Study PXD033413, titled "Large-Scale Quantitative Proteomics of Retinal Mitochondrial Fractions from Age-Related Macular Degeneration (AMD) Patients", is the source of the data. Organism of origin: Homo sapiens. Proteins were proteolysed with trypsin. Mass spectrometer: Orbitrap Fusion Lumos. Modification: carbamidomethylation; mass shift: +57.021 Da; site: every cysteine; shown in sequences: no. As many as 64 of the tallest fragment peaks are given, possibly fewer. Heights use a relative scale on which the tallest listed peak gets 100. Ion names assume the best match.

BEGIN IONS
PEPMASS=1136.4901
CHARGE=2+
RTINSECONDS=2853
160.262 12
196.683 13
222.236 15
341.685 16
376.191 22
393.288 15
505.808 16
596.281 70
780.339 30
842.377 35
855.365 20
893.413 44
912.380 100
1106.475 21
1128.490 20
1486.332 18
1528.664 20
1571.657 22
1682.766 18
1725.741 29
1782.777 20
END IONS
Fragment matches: {"912.380": "y10", "596.281": "y6", "780.339": "b10-H2O", "1725.741": "y18", "1571.657": "y16", "376.191": "y4", "855.365": "b11", "1782.777": "y19"}
ID: GGGGNFGPGPGSNFR(+0.98)GGSDGYGSGR
Probability correct: 0.90
Modifications: citrullination on R15
Molecular formula: C94H134N32O35
Calculated monoisotopic mass: 2270.9689 Da
Protein match: Heterogeneous nuclear ribonucleoproteins A2/B1 (HNRNPA2B1, P22626)
Species: Homo sapiens
Residues whose order the peaks leave open: G1-F6, P8-G9, P10-G11, S12-R15, G16-D19, G20-Y21, G22-R25